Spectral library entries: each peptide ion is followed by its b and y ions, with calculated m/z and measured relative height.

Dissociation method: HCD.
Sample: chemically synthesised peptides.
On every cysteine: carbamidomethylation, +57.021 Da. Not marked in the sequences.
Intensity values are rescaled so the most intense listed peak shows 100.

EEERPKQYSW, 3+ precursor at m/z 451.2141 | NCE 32
897.442 2 b7 / 769.384 11 b6 / 611.796 3 y9 2+ / 574.273 7 b9 2+ /
547.275 9 y8 2+ / 544.236 9 b4 / 530.757 3 b8 2+ / 482.754 2 y7 2+ /
449.225 6 b7 2+ / 292.129 38 y2 / 259.092 4 b2 / 205.097 100 y1

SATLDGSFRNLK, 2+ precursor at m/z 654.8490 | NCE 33
1162.585 8 b11 / 1150.621 17 y10 / 1049.574 39 y9 / 936.490 100 y8 /
935.458 7 b9 / 821.463 96 y7 / 764.441 14 y6 / 677.409 12 y5 /
611.333 18 y11 2+ / 575.814 75 y10 2+ / 530.341 6 y4 / 525.291 35 y9 2+ /
488.235 9 b5 / 468.749 15 y8 2+ / 411.235 32 y7 2+ / 373.208 10 b4 /
260.197 9 y2 / 260.124 86 b3 / 159.076 64 b2 / 147.113 54 y1

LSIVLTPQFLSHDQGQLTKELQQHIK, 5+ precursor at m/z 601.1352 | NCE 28
1188.127 2 y20 2+ / 1075.571 6 y18 2+ / 1023.595 2 y8 / 1002.037 3 y17 2+ /
945.495 8 y16 2+ / 901.979 4 y15 2+ / 896.820 7 y23 3+ / 895.500 5 y7 /
863.798 15 y22 3+ / 833.450 5 y14 2+ / 826.451 31 b22 3+ / 826.103 27 y21 3+ /
792.420 100 y20 3+ / 775.936 5 y13 2+ / 766.457 3 y6 / 760.069 12 y19 3+ /
717.383 64 y18 3+ / 711.907 8 y12 2+ / 668.360 28 y17 3+ / 653.373 4 y5 /
630.666 15 y16 3+ / 627.408 5 b6 / 619.367 7 y10 2+ / 601.655 14 y15 3+ /
562.825 5 y9 2+ / 526.360 11 b5 / 525.314 2 y4 / 512.301 5 y8 2+ /
474.940 1 y12 3+ / 413.276 27 b4 / 397.256 5 y3 / 314.207 21 b3 /
260.197 4 y2 / 201.123 29 b2 / 147.113 5 y1

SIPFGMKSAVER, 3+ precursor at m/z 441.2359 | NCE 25
1024.524 1 y9 / 877.456 5 y8 / 820.435 1 y7 / 689.394 3 y6 /
617.834 1 y11 2+ / 561.299 100 y5 / 561.292 100 y10 2+ / 512.766 14 y9 2+ /
474.267 2 y4 / 439.232 9 y8 2+ / 410.721 1 y7 2+ / 403.230 2 y3 /
345.201 1 y6 2+ / 304.162 1 y2 / 281.153 1 y5 2+ / 237.637 1 y4 2+ /
202.119 1 y3 2+ / 201.123 8 b2 / 175.119 2 y1